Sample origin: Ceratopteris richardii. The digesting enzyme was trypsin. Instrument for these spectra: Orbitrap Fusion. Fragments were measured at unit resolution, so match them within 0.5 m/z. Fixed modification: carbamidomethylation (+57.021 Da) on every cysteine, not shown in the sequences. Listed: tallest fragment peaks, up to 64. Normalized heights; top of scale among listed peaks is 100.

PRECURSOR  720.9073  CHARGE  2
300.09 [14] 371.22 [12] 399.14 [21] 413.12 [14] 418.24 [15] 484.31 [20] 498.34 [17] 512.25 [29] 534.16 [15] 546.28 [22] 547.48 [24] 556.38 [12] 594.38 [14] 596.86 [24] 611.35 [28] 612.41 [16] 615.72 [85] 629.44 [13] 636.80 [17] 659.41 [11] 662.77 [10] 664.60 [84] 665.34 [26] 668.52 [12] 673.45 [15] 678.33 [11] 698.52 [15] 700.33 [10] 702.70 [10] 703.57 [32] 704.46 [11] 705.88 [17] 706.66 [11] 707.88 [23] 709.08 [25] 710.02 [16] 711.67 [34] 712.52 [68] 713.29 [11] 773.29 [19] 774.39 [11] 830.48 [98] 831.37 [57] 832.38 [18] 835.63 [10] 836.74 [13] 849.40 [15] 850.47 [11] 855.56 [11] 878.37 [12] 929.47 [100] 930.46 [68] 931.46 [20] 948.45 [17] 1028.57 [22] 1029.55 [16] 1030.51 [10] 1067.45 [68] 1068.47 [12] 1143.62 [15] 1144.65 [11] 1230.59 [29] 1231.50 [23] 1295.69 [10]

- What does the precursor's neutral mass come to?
  Neutral mass = 2 × (m/z − 1.00728) = 1439.800 Da.

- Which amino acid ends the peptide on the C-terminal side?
  Lysine, i.e. K.

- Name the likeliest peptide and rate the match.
  LPSDVVGNIQSAIK (prob. 99%)

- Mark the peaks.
  - y9, 929.47
- y8, 830.48
- y12++, 615.72
- y13++, 664.60
- y9 M+1, 930.46
- y8 M+1, 831.37
- prec-H2O++, 711.67
- b5, 512.25
- y12, 1230.59
- b6, 611.35
- y12 M+1, 1231.50
- y10, 1028.57
- y5, 546.28
- a5, 484.31
- y7, 773.29
- y10 M+1, 1029.55
- y4, 418.24
- y11, 1143.62
- b4, 413.12
- b9-NH3, 878.37
- y6, 659.41
- y7 M+1, 774.39
- y11 M+1, 1144.65

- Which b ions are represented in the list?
  b4, b5 and b6.

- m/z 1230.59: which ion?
  m/z 1230.59 represents y12, namely the last 12 residues (SDVVGNIQSAIK), charge 1+.

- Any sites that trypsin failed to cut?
  Missed sites: 0.